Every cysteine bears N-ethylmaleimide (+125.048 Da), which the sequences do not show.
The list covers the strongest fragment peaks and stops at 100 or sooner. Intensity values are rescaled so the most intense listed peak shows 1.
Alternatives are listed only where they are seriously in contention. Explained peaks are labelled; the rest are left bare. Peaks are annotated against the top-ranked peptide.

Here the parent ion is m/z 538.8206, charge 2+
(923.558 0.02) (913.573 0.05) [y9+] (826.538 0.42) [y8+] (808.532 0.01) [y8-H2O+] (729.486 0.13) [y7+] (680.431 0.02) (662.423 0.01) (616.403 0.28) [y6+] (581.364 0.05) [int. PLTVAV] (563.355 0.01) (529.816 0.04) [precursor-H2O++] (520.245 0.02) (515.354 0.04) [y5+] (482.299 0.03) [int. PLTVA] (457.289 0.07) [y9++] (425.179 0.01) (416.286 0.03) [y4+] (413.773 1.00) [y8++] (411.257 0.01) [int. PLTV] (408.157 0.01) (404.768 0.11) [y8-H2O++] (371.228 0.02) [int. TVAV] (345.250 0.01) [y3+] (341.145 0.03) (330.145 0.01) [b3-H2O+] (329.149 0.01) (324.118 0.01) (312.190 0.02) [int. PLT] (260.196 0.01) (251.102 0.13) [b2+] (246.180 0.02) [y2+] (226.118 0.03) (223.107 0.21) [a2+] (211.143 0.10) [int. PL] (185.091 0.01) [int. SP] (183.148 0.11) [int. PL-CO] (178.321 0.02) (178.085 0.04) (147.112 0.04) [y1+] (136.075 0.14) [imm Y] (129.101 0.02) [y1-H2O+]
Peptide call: YSPLTVAVVK 99%
PTMs: none
Monoisotopic mass: 1075.6277 Da
Mass error: -1.0 ppm
Matched intensity: 92%
Cleavages seen: 9 of 9
Observed mass: 1075.627 Da

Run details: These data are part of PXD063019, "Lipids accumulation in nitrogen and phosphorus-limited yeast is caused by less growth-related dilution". Organisms in this study: Yarrowia lipolytica and Rhodotorula toruloides. The sample: strain: IFO0880; material: cells; method: label-free data-dependent acquisition, Orbitrap Fusion Lumos. Protein cleavage by trypsin. Fragmentation | HCD.